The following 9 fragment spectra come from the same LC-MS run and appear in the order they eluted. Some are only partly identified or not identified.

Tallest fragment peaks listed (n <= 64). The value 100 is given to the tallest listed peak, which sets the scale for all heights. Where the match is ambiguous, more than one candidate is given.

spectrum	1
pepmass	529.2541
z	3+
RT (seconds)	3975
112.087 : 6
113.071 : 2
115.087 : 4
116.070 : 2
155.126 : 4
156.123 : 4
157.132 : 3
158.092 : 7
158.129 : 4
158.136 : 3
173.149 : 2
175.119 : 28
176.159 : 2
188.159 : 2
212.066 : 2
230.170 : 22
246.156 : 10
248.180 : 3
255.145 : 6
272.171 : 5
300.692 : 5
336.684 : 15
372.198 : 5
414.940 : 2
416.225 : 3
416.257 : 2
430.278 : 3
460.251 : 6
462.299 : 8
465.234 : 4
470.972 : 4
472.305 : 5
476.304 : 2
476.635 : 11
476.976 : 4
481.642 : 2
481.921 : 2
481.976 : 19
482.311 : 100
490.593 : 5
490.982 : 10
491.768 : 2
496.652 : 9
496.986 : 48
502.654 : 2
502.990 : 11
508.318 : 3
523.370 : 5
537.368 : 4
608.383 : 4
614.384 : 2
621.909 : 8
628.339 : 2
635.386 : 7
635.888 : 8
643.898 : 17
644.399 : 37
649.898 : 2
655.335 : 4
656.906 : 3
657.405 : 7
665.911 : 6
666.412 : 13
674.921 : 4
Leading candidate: (tmt)-RGGGDSTS(ph)VSTPR
Certainty: 60%
Close rivals: (tmt)-RGGGDS(ph)TSVSTPR [20%]; (tmt)-RGGGDST(ph)SVSTPR [10%]
The doubt is over which residue is modified.
Neutral mass: 1584.740 Da
Assignments, assuming the first:
112.087	immonium R-NH3
158.092	y1-NH3+
175.119	y1+
230.170	intact tag
255.145	y2-NH3+
272.171	y2+
336.684	b5++
460.251	y4+
465.234	b8-H3PO4++
482.311	b3-H2O+
628.339	y6-H3PO4+
655.335	b5-NH3+

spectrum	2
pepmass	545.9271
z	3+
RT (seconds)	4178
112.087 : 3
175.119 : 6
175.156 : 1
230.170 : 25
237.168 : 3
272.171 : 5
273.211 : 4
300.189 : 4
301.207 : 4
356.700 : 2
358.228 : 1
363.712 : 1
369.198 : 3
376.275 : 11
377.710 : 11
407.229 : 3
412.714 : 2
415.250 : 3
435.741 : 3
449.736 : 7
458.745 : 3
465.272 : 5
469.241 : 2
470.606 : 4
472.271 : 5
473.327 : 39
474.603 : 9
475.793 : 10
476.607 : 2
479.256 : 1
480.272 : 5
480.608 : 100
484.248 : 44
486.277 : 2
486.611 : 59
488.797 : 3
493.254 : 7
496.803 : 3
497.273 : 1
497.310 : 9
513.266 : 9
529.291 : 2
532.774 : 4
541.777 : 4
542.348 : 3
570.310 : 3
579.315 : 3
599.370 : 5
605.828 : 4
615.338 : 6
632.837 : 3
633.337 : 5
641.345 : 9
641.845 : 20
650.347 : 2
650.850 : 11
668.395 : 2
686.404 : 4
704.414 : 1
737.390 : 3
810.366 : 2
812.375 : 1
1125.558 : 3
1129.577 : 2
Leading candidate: (tmt)-AGGGGS(ph)RSGS(ph)PK(tmt)
Certainty: 95%
Molecular formula: C55[13C]8H110N18[15N]2O26P2 | Precursor error: +0.6 ppm | Neutral mass: 1634.759 Da
Assignments:
112.087	immonium R-NH3
230.170	intact tag
237.168	y2++
273.211	a1+
300.189	y4-H3PO4++
301.207	b1+
358.228	b2+
376.275	y1+
377.710	b7-H3PO4++
415.250	b3+
449.736	b9-H3PO4++
472.271	b4+
473.327	y2+
513.266	precursor-H3PO4+++
529.291	b5+
542.348	y3-H3PO4+
599.370	y4-H3PO4+
686.404	y5-H3PO4+

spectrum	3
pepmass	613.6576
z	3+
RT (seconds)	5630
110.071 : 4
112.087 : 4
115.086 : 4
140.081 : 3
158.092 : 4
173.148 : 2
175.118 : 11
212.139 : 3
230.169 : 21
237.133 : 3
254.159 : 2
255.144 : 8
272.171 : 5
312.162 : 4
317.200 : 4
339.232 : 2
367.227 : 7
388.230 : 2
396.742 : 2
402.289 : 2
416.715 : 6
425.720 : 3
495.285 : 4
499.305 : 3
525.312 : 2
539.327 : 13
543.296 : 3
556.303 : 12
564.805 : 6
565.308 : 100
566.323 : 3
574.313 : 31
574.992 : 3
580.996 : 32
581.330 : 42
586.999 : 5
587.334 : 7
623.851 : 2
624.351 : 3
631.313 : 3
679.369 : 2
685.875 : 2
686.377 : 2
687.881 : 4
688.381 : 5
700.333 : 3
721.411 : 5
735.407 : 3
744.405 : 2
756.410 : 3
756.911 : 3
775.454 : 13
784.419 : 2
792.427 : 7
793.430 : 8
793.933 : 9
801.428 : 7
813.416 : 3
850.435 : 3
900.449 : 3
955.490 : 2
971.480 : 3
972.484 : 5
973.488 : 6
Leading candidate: (tmt)-HQQS(ph)GTVPRPAVPR
Certainty: 95%
Close rivals: (tmt)-HQQSGT(ph)VPRPAVPR [5%]
The doubt is over which residue is modified.
Molecular formula: C73[13C]4H129N25[15N]O24P | Precursor error: -0.3 ppm | Neutral mass: 1837.951 Da
Assignments, assuming the first:
110.071	immonium H
112.087	immonium R-NH3
158.092	y1-NH3+
175.118	y1+
230.169	intact tag
254.159	y2-H2O+
255.144	y2-NH3+
272.171	y2+
339.232	a1+
367.227	b1+
388.230	y7-NH3++
396.742	y7++
425.720	b6-H3PO4++
495.285	b2+
525.312	y10++
539.327	y5+
580.996	precursor-H3PO4+++
581.330	precursor-H3PO4+++ isotope
623.851	y12-H3PO4++
624.351	y12-H3PO4++ isotope
685.875	b11-H3PO4++
686.377	b11-H3PO4++ isotope
687.881	y13-H3PO4++
688.381	y13-H3PO4++ isotope
735.407	b12-H3PO4++
775.454	y7-NH3+
850.435	b6-H3PO4+

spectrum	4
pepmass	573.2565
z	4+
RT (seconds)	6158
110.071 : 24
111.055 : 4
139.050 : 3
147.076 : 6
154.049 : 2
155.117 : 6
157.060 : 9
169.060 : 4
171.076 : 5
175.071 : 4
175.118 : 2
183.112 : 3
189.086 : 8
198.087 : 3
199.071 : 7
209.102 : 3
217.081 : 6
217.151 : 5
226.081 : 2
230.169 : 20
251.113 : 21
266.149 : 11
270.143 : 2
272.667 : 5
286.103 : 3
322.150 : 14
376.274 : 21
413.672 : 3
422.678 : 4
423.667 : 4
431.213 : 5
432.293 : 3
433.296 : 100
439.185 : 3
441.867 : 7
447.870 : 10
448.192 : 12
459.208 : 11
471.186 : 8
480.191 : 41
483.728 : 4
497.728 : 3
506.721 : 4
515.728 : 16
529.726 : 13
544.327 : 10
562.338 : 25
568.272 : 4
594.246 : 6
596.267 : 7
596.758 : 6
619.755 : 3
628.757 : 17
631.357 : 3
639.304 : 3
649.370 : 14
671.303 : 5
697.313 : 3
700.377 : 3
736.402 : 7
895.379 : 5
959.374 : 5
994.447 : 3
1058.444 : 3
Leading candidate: (ac)-AHAHHTM(ox)DVES(ph)LSSSEGK(tmt)
Certainty: 90%
Close rivals: (ac)-AHAHHTM(ox)DVESLS(ph)SSEGK(tmt) [5%]
The doubt is over which residue is modified.
Molecular formula: C88[13C]4H146N26[15N]O37PS | Precursor error: +1.4 ppm | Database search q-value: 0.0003 | Neutral mass: 2288.997 Da
Assignments, assuming the first:
110.071	immonium H
147.076	internal SS-CO
157.060	internal SS-H2O
175.071	internal SS
189.086	internal SE-CO
199.071	internal SE-H2O
209.102	internal HA
217.081	internal SE
217.151	y2++
230.169	intact tag
251.113	b2+
272.667	y3-H2O++
322.150	b3+
376.274	y1+
413.672	b7-H2O++
422.678	b7++
431.213	a4+
433.296	y2+
459.208	b4+
471.186	b8-H2O++
480.191	b8++
529.726	b9++
544.327	y3-H2O+
562.338	y3+
568.272	a5+
594.246	b10++
596.267	b5+
628.757	b11-H3PO4++
631.357	y4-H2O+
649.370	y4+
697.313	b6+
736.402	y5+
895.379	b8-CH4SO+
959.374	b8+
994.447	b9-CH4SO+
1058.444	b9+

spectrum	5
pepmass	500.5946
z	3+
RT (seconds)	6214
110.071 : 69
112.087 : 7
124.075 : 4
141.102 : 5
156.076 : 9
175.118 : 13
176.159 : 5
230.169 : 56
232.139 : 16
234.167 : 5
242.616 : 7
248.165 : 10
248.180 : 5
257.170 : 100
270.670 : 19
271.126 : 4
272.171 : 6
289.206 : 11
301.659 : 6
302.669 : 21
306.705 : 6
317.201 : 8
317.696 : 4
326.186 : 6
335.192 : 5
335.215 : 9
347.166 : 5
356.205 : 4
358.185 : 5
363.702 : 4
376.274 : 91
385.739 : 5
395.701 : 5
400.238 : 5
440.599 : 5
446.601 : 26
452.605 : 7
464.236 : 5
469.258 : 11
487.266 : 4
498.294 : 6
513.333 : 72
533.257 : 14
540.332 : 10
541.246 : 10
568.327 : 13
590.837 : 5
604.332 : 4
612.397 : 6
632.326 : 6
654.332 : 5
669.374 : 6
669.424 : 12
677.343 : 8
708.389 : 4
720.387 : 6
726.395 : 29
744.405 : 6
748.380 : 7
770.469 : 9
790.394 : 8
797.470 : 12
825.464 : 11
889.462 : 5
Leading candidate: (tmt)-SM(ox)S(ph)VTGVHK(tmt)
Certainty: 98%
Molecular formula: C55[13C]8H109N14[15N]2O21PS | Precursor error: -0.1 ppm | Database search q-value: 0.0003 | Neutral mass: 1498.762 Da
Assignments:
110.071	immonium H
230.169	intact tag
257.170	y2++
289.206	a1+
306.705	y3++
317.201	b1+
335.215	y4++
376.274	y1+
385.739	y5++
400.238	b2-CH4SO+
464.236	b2+
513.333	y2+
533.257	b3-H3PO4+
612.397	y3+
632.326	b4-H3PO4+
669.424	y4+
770.469	y5+
790.394	b6-H3PO4+
889.462	b7-H3PO4+

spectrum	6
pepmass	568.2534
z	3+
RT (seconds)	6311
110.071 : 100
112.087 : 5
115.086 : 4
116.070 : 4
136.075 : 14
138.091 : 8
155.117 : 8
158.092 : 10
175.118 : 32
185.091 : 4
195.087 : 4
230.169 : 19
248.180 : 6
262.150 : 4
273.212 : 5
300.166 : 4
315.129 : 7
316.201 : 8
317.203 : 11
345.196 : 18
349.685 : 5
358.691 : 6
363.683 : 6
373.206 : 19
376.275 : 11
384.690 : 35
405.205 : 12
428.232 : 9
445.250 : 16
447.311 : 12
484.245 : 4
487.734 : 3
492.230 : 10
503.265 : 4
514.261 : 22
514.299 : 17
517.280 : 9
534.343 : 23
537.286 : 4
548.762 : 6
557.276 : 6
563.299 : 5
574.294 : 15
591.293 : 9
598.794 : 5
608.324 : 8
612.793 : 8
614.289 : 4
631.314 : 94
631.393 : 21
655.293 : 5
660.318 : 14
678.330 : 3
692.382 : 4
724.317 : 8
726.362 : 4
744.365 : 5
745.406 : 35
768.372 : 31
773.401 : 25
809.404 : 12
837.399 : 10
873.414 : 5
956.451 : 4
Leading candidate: (tmt)-DM(ox)YS(ph)IHGEQAAR
Certainty: 99%
Molecular formula: C65[13C]4H109N19[15N]O26PS | Precursor error: -0.1 ppm | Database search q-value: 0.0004 | Neutral mass: 1701.738 Da
Assignments:
110.071	immonium H
112.087	immonium R-NH3
136.075	immonium Y
158.092	y1-NH3+
175.118	y1+
195.087	internal HG
230.169	intact tag
300.166	y3-NH3+
315.129	internal GEQ
317.203	a1+
345.196	b1+
384.690	y7++
428.232	b2-CH4SO+
445.250	y4+
487.734	b6-H3PO4++
492.230	b2+
574.294	y5+
591.293	b3-CH4SO+
614.289	y6-NH3+
631.314	y6+
655.293	b3+
724.317	b4-H3PO4+
768.372	y7+
837.399	b5-H3PO4+

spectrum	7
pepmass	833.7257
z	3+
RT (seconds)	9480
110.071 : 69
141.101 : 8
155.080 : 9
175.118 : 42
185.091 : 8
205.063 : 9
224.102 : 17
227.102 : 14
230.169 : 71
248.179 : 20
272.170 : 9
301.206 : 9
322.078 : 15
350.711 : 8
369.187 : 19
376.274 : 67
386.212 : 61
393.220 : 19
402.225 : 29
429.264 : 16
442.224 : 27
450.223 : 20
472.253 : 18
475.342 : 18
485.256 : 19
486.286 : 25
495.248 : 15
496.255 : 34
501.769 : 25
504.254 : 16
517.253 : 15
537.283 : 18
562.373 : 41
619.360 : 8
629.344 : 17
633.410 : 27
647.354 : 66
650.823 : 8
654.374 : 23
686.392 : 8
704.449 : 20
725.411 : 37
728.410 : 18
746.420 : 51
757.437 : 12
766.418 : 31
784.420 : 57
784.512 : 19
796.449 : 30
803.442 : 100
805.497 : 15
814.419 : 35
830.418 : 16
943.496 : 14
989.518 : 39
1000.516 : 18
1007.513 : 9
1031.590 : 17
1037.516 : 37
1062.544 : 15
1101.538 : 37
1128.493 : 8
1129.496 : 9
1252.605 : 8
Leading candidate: (tmt)-ASTGTVGM(ox)GAASGAPGS(ph)PSLMPNR
Certainty: 98%
Molecular formula: C96[13C]4H169N29[15N]O38PS2 | Precursor error: +2.2 ppm | Neutral mass: 2498.155 Da
Assignments:
175.118	y1+
230.169	intact tag
301.206	b1+
322.078	internal PGS(ph)
369.187	y3-NH3+
386.212	y3+
442.224	y8-H3PO4++
517.253	y4+
619.360	a5+
629.344	b5-H2O+
647.354	b5+
728.410	b6-H2O+
746.420	b6+
803.442	b7+
814.419	y7+
943.496	b9-CH4SO+
1037.516	y10-H3PO4+
1252.605	y13-H3PO4+

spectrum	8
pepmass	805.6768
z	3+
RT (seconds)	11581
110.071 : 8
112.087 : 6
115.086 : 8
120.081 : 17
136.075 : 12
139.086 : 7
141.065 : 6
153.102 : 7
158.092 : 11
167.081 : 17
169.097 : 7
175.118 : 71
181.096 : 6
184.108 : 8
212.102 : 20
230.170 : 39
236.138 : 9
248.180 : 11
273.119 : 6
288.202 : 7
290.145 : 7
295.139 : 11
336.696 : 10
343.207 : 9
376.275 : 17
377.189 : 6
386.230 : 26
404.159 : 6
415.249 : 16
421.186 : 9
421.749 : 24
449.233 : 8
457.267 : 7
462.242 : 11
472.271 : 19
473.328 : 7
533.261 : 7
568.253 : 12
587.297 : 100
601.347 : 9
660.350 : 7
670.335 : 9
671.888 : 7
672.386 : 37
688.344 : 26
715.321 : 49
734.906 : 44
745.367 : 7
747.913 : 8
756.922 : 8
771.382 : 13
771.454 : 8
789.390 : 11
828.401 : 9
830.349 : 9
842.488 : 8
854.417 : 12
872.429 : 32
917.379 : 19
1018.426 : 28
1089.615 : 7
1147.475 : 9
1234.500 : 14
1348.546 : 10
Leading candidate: (tmt)-GGAGDTTT(ph)PNSETSDFFMDR
Certainty: 85%
Close rivals: other [15%]
Molecular formula: C94[13C]4H149N25[15N]O41PS | Precursor error: +6.2 ppm | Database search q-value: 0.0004 | Neutral mass: 2414.009 Da
Assignments:
112.087	immonium R-NH3
120.081	immonium F
158.092	y1-NH3+
175.118	y1+
184.108	internal PN-CO
212.102	internal PN
230.170	intact tag
273.119	y2-NH3+
290.145	y2+
404.159	y3-NH3+
415.249	b3+
421.186	y3+
472.271	b4+
568.253	y4+
587.297	b5+
660.350	a6+
670.335	b6-H2O+
688.344	b6+
715.321	y5+
771.382	b7-H2O+
789.390	b7+
830.349	y6+
872.429	b8-H3PO4+
917.379	y7+
1018.426	y8+
1147.475	y9+
1234.500	y10+
1348.546	y11+

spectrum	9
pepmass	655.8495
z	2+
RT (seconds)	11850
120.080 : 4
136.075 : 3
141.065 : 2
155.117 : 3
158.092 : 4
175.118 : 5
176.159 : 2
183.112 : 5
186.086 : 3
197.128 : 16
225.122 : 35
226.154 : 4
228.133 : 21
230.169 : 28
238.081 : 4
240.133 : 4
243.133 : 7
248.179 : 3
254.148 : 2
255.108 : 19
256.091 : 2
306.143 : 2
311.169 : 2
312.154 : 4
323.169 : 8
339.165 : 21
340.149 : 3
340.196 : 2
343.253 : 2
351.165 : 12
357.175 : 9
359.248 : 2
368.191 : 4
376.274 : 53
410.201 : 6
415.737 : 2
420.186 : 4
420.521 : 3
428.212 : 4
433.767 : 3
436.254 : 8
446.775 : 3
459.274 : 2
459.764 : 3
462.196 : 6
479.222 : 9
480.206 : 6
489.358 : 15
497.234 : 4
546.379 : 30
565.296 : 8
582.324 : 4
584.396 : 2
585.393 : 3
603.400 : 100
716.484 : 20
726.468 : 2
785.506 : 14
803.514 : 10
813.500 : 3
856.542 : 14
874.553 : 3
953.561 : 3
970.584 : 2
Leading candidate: (ac)-SLNAS(ph)LGGLK(tmt)
Certainty: 99%
Molecular formula: C51[13C]4H97N13[15N]O20P | Precursor error: -0.1 ppm | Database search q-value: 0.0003 | Neutral mass: 1309.684 Da
Assignments:
158.092	internal NA-CO
186.086	internal NA
225.122	b2-H2O+
228.133	internal LN
230.169	intact tag
243.133	b2+
339.165	b3-H2O+
340.149	b3-NH3+
357.175	b3+
359.248	y1-NH3+
376.274	y1+
410.201	b4-H2O+
428.212	b4+
489.358	y2+
497.234	b5-H3PO4+
546.379	y3+
582.324	y9-H2O++
585.393	y4-H2O+
603.400	y4+
716.484	y5+
785.506	y6-H3PO4+
856.542	y7-H3PO4+
970.584	y8-H3PO4+

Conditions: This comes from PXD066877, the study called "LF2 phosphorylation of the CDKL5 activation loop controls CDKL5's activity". Sample organism: Chlamydomonas reinhardtii. Recorded for this sample: method: TMT 6-plex, Q Exactive Plus. Proteins were digested with trypsin. Fragmentation was done with HCD.